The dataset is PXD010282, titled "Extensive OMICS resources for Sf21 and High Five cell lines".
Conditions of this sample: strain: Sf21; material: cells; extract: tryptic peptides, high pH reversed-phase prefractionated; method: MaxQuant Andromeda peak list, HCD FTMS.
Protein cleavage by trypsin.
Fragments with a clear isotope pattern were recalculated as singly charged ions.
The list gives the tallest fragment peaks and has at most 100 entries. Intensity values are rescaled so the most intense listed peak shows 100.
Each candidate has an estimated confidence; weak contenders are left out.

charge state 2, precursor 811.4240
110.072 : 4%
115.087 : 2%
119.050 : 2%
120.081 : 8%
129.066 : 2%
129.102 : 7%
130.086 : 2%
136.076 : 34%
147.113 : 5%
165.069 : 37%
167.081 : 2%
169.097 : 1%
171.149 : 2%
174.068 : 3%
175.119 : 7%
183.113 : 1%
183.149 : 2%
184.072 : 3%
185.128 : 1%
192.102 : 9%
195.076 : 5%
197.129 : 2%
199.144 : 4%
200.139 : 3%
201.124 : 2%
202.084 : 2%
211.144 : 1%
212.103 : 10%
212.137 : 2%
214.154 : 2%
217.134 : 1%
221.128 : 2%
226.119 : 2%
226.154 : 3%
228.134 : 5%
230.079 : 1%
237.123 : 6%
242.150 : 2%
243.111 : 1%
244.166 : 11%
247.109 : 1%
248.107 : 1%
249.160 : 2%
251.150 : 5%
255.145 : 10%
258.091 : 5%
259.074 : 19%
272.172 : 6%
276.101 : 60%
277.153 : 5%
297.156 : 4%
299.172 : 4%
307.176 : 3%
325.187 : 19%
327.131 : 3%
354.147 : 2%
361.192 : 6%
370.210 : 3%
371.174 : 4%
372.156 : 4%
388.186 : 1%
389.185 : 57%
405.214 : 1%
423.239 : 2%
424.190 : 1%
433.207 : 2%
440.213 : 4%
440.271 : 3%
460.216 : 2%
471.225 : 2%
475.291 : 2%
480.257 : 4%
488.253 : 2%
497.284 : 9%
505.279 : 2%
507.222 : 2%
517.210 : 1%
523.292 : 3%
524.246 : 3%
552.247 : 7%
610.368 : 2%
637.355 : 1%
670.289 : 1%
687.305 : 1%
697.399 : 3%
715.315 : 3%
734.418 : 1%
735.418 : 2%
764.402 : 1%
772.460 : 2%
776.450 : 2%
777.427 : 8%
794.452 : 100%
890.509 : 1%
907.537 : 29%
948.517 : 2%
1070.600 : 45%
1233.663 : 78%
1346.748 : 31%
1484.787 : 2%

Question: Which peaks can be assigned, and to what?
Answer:
m/z 175.119: y1 +R
m/z 272.172: y2 +P
m/z 497.284: y5 +GPA
m/z 610.368: y6 +L
m/z 697.399: y7 +S
m/z 794.452: y8 +P
m/z 907.537: y9 +I
m/z 1070.600: y10 +Y
m/z 1233.663: y11 +Y
m/z 1346.748: y12 +I
m/z 276.101: b2 +M[+15.9949]Q
m/z 389.185: b3 +I
m/z 552.247: b4 +Y
m/z 715.315: b5 +Y
m/z 255.145: y2-NH3
m/z 423.239: y4-NH3
m/z 480.257: y5-NH3
m/z 777.427: y8-NH3
m/z 890.509: y9-NH3
m/z 212.103: b2-CH4SO
m/z 258.091: b2-H2O
m/z 259.074: b2-NH3
m/z 325.187: b3-CH4SO
m/z 371.174: b3-H2O
m/z 372.156: b3-NH3
m/z 488.253: b4-CH4SO
m/z 764.402: b6-CH4SO
m/z 248.107: a2
m/z 361.192: a3
m/z 169.097: internal PA
m/z 183.113: internal SL-H2O
m/z 183.149: internal IP-CO
m/z 201.124: internal SL
m/z 211.144: internal IP
m/z 214.154: internal QI-CO
m/z 226.119: internal GPA
m/z 242.150: internal QI
m/z 249.160: internal IY-CO
m/z 277.153: internal IY
m/z 327.131: internal YY
m/z 405.214: internal QIY
m/z 523.292: internal PSLGPA
m/z 136.076: imm. Y

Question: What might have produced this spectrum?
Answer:
1. M[+15.9949]QIYYIPSLGPAPR, near certain

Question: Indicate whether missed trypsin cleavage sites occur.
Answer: None were missed.

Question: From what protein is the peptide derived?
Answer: Nucleolar protein 10 isoform X10 (LOC118273387, A0A9R0DMC6, Spodoptera frugiperda), residues 336 to 349.

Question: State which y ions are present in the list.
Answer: y1, y2, y5, y6, y7, y8, y9, y10, y11 and y12.